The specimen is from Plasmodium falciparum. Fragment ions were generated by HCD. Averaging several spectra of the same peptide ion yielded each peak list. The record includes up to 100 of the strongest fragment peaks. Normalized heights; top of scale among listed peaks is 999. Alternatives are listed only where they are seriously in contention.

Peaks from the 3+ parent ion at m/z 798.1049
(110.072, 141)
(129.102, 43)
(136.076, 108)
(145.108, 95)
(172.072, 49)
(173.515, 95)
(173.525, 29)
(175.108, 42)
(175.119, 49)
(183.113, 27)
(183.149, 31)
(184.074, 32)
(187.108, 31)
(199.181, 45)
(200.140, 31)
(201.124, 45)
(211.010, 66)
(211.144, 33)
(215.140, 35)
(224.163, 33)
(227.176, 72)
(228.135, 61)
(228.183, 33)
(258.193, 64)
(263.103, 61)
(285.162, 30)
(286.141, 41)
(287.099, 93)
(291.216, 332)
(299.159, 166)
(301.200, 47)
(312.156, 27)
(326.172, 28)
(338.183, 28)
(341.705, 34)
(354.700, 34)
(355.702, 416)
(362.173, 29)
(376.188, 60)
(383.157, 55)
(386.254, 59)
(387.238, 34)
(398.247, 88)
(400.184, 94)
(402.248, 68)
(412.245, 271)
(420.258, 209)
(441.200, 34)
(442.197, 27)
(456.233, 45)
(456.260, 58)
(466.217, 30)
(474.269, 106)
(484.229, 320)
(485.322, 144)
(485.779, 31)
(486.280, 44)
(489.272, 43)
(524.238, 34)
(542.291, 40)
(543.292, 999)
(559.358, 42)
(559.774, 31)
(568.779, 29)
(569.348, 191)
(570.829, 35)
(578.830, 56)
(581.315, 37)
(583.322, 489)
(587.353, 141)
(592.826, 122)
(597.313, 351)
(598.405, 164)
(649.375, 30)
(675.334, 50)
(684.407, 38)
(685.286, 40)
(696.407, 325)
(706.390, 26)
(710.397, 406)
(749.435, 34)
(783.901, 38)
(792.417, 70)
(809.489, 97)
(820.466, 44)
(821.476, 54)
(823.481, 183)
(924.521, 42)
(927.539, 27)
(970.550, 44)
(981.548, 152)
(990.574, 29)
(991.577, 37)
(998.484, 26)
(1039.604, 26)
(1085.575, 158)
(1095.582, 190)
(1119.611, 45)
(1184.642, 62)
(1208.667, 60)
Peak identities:
- 291.216: y1+ +K[iTRAQ4plex]
- 420.258: y2+ +E
- 583.322: y3+ +Y
- 696.407: y4+ +I
- 809.489: y5+ +I
- 924.521: y6+ +D
- 981.548: y7+ +G
- 1095.582: y8+ +N
- 1208.667: y9+ +L
- 484.229: b3+ +[iTRAQ4plex]-DSH
- 597.313: b4+ +I
- 299.159: b4++
- 710.397: b5+ +L
- 355.702: b5++
- 823.481: b6+ +I
- 412.245: b6++
- 970.550: b7+ +F
- 485.779: b7++
- 1085.575: b8+ +D
- 543.292: b8++
- 1184.642: b9+ +V
- 592.826: b9++
- 649.375: b10++ +L
- 706.390: b11++ +N
- 792.417: b13++ +GD
- 402.248: y2-H2O+
- 466.217: b3-H2O+
- 783.901: b13-NH3++
- 456.233: a3+
- 172.072: internal NG
- 199.181: internal IL-CO
- 200.140: internal LN-CO
- 227.176: internal IL
- 228.135: internal LN
- 263.103: internal FD
- 286.141: internal GDI
- 287.099: internal NGD
- 338.183: internal SHI
- 362.173: internal FDV
- 376.188: internal IFD
- 400.184: internal LNGD
- 489.272: internal LIFD
- 110.072: imm H
- 136.076: imm Y
- 145.108: cleaved tag
Possible identities: {"[iTRAQ4plex]-DSHILIFDVLNGDIIYEK[iTRAQ4plex]": "99%"}
Modified residues: an iTRAQ 4-plex tag on the N-terminus and an iTRAQ 4-plex tag on K18
Molecular formula: C105[13C]6H174N24[15N]2O32
Calculated monoisotopic mass: 2391.2929 Da
Share of listed intensity explained: 71%
Cleavages seen: 15 of 17
Order not fixed by the main ion series: D1-H3